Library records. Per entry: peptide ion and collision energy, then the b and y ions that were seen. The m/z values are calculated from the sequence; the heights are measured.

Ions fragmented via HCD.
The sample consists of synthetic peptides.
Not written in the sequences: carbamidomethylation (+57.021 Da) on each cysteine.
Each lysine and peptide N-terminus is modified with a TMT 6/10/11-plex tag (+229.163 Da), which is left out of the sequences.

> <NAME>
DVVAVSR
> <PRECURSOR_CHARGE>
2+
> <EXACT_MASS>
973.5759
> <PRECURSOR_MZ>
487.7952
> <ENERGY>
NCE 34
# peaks
175.119  100 y1+
614.371  82 b4+
345.197  51 b1+
713.440  44 b5+
543.334  42 b3+
630.393  37 y6+
444.266  29 b2+
531.325  19 y5+
800.472  19 b6+
432.257  13 y4+
262.151  9 y2+
361.219  4 y3+
//

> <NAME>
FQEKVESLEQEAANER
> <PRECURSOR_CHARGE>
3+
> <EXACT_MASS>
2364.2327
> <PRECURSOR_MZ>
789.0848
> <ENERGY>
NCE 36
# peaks
610.358  100 b6++
175.119  94 y1+
774.937  87 b9++
653.874  86 b7++
560.279  72 y5+
710.416  60 b8++
545.837  55 b5++
496.302  53 b4++
903.488  53 b11++
377.239  48 b1+
838.967  45 b10++
817.380  44 y7+
634.340  37 b3+
1146.539  36 y10+
939.006  32 b12++
946.422  32 y8+
505.297  31 b2+
1096.068  30 b15++
866.457  27 y13++
689.321  23 y6+
930.979  23 y14++
489.242  17 y4+
995.008  15 y15++
1059.506  15 y9+
1275.581  15 y11+
974.525  13 b13++
304.162  10 y2+
418.204  10 y3+
1374.650  8 y12+
//

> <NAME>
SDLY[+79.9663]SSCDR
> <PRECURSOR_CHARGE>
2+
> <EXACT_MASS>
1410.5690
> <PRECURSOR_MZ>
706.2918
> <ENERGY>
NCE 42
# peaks
175.119  100 y1+
432.229  76 b2+
545.313  41 b3+
980.354  20 y7+
317.202  16 b1+
788.343  16 b4+
290.146  13 y2+
1237.465  10 b8+
450.177  8 y3+
537.209  8 y4+
624.241  8 y5+
875.375  7 b5+
867.270  5 y6+
1122.438  2 b7+
//

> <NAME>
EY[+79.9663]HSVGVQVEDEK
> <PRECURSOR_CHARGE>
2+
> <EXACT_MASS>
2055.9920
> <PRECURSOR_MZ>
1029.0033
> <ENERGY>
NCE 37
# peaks
505.318  100 y2+
376.276  70 y1+
1132.605  52 y8+
602.242  39 b2+
739.301  39 b3+
359.213  38 b1+
749.388  33 y4+
976.515  29 y6+
1318.705  28 y10+
620.345  27 y3+
826.333  23 b4+
982.423  23 b6+
1081.492  22 b7+
1231.673  19 y9+
848.456  16 y5+
925.402  15 b5+
1209.550  12 b8+
1308.619  9 b9+
//

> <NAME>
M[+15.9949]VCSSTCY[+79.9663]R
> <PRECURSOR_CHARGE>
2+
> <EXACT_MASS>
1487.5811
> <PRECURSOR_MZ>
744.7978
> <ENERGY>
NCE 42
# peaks
175.119  100 y1+
853.291  32 y6+
418.149  25 y2+
1013.322  25 y7+
1112.390  25 y8+
766.259  24 y5+
377.206  23 b1+
679.227  16 y4+
578.179  10 y3+
//

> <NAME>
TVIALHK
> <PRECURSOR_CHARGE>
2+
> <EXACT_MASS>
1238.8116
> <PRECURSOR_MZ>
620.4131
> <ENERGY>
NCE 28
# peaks
513.335  100 y2+
543.370  85 b3+
376.276  84 y1+
727.492  79 b5+
697.456  73 y4+
614.407  70 b4+
430.286  61 b2+
810.540  53 y5+
626.419  52 y3+
331.218  45 b1+
864.550  43 b6+
909.608  37 y6+
455.308  5 y6++
//

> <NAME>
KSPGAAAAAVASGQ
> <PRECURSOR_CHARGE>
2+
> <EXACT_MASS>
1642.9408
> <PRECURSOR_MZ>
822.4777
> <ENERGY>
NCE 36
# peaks
592.364  100 b9++
556.845  79 b8++
521.326  38 b7++
641.898  23 b10++
147.076  8 y1+
677.416  8 b11++
204.098  7 y2+
1183.720  7 b9+
587.428  6 b1+
1112.683  5 b8+
291.130  4 y3+
674.460  4 b2+
1041.646  4 b7+
899.571  3 b5+
970.609  3 b6+
1282.788  3 b10+
362.167  2 y4+
720.932  1 b12++
1353.825  1 b11+
//

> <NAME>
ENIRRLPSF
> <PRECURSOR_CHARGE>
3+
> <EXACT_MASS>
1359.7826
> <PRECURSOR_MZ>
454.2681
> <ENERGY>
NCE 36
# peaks
473.256  100 b2+
166.086  93 y1+
359.213  54 b1+
449.775  43 b5++
350.171  39 y3+
371.724  29 b4++
501.796  29 y8++
586.340  29 b3+
388.232  21 y6++
619.356  21 y5+
253.118  18 y2+
554.843  11 b7++
742.441  11 b4+
444.774  7 y7++
463.255  7 y4+
//

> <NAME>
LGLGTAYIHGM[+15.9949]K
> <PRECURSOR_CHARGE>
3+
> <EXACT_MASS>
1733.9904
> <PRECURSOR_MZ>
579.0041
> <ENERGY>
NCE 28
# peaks
359.199  100 y4++
578.340  86 b9++
580.333  79 y3+
1018.613  57 b8+
905.529  56 b7+
742.466  39 b6+
717.392  37 y4+
606.851  23 b10++
376.276  22 y1+
415.741  16 y5++
570.381  16 b4+
523.311  13 y2+
611.826  12 y9++
696.879  8 y11++
343.254  7 b1+
497.273  7 y6++
671.429  7 b5+
680.368  5 b11++
513.360  4 b3+
//

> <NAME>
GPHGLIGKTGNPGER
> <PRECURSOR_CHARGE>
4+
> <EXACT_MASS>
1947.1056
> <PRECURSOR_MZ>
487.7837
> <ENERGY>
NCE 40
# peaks
289.666  100 b4++
261.155  91 b3++
287.192  75 b1+
572.817  48 y9++
384.244  45 b2+
629.359  37 y10++
175.119  28 y1+
578.325  23 b4+
714.412  22 y12++
458.236  20 y4+
521.303  12 b3+
346.208  11 b5++
685.901  11 y11++
730.348  10 y7+
691.409  8 b5+
544.307  5 y8++
1144.627  4 y9+
361.183  3 y3+
522.297  3 y13+++
572.279  3 y5+
229.622  2 y4++
782.941  2 y13++
304.162  1 y2+
402.750  1 b6++
406.929  1 b8+++
497.633  1 b11+++
745.946  1 b11++
804.493  1 b6+
//

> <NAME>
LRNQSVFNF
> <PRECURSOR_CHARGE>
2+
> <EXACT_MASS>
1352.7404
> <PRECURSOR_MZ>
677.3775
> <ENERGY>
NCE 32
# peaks
594.838  100 b8++
537.817  47 b7++
464.282  32 b6++
927.557  30 b6+
1074.626  25 b7+
414.748  19 b5++
280.129  16 y2+
166.086  11 y1+
828.489  11 b5+
1188.669  9 b8+
371.232  5 b4++
1011.501  5 y8+
343.254  4 b1+
427.198  4 y3+
499.355  4 b2+
741.457  4 b4+
613.398  2 b3+
//

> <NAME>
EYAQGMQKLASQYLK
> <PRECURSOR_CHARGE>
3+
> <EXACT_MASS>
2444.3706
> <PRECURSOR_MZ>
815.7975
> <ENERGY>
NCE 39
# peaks
376.276  100 y1+
359.213  83 b1+
489.360  48 y2+
697.879  48 b8++
522.276  42 b2+
652.423  35 y3+
867.514  35 y5+
938.551  34 y6+
754.421  32 b9++
593.313  31 b3+
721.372  30 b4+
778.393  28 b5+
897.485  26 b12++
789.939  18 b10++
1037.492  17 b7+
1051.635  17 y7+
833.455  15 b11++
780.482  14 y4+
863.010  14 y11++
909.434  14 b6+
962.558  11 y13++
704.950  10 y8++
979.016  10 b13++
768.979  7 y9++
834.500  7 y10++
1044.090  7 y14++
1035.558  6 b14++
927.040  4 y12++
//

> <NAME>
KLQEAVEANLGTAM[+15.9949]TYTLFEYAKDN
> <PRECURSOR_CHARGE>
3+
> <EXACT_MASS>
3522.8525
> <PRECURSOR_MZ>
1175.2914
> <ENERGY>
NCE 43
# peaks
628.884  100 b7++
514.829  96 b5++
479.310  74 b4++
564.363  58 b6++
721.424  57 b9++
664.403  56 b8++
587.428  40 b1+
957.613  35 b4+
1028.651  31 b5+
676.383  23 y4+
839.446  23 y5+
605.346  21 y3+
1256.761  20 b7+
1127.719  18 b6+
414.789  17 b3++
700.512  15 b2+
1115.557  14 y7+
828.571  13 b3+
968.489  11 y6+
777.966  10 b10++
1441.842  9 b9+
294.218  6 b1++
806.477  6 b11++
1327.799  6 b8+
350.760  5 b2++
1329.689  3 y9+
//